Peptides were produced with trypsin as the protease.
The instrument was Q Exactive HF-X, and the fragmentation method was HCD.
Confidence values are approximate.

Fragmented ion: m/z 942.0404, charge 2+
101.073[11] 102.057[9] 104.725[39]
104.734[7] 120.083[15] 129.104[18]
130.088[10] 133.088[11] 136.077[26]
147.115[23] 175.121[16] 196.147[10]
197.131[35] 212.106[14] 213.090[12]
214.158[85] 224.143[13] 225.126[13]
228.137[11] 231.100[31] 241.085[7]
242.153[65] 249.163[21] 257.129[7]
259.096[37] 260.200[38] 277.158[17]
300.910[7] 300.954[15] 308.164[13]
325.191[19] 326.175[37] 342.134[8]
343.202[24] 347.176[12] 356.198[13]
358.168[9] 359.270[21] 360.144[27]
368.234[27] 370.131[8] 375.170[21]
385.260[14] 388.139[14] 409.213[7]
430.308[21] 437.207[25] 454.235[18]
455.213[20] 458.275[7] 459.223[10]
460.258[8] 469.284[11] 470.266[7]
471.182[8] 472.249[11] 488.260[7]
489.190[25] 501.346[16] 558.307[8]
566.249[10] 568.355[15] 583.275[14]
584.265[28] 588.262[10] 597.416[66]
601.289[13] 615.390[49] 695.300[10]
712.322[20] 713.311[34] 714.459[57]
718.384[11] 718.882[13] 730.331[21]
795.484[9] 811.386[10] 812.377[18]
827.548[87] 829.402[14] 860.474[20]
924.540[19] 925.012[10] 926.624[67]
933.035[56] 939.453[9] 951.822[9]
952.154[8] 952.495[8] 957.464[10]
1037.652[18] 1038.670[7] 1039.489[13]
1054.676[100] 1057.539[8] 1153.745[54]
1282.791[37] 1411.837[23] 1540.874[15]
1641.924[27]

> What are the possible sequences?
QLTEEEVQVIVNAAVLK
Match probability: 0.99

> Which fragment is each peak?
101.073 -> a1 | 102.057 -> imm E | 129.104 -> y1-H2O | 130.088 -> y1-NH3 | 147.115 -> y1 | 213.090 -> internal-TE-H2O | 214.158 -> a2 | 224.143 -> b2-H2O | 225.126 -> b2-NH3 | 228.137 -> internal-VQ | 231.100 -> internal-TE | 241.085 -> internal-EE-H2O | 242.153 -> b2 | 257.129 -> internal-NAA | 259.096 -> internal-EE | 260.200 -> y2 | 325.191 -> b3-H2O | 326.175 -> b3-NH3 | 342.134 -> internal-TEE-H2O | 343.202 -> b3 | 356.198 -> internal-VNAA | 358.168 -> internal-EEV | 359.270 -> y3 | 360.144 -> internal-TEE | 370.131 -> internal-EEE-H2O | 388.139 -> internal-EEE | 430.308 -> y4 | 454.235 -> b4-H2O | 472.249 -> b4 | 489.190 -> internal-TEEE | 501.346 -> y5 | 583.275 -> b5-H2O | 584.265 -> b5-NH3 | 601.289 -> b5 | 615.390 -> y6 | 712.322 -> b6-H2O | 713.311 -> b6-NH3 | 714.459 -> y7 | 730.331 -> b6 | 811.386 -> b7-H2O | 812.377 -> b7-NH3 | 827.548 -> y8 | 829.402 -> b7 | 933.035 -> precursor-H2O^2 | 939.453 -> b8-H2O | 957.464 -> b8 | 1037.652 -> y10-NH3 | 1054.676 -> y10 | 1153.745 -> y11 | 1282.791 -> y12 | 1411.837 -> y13 | 1540.874 -> y14 | 1641.924 -> y15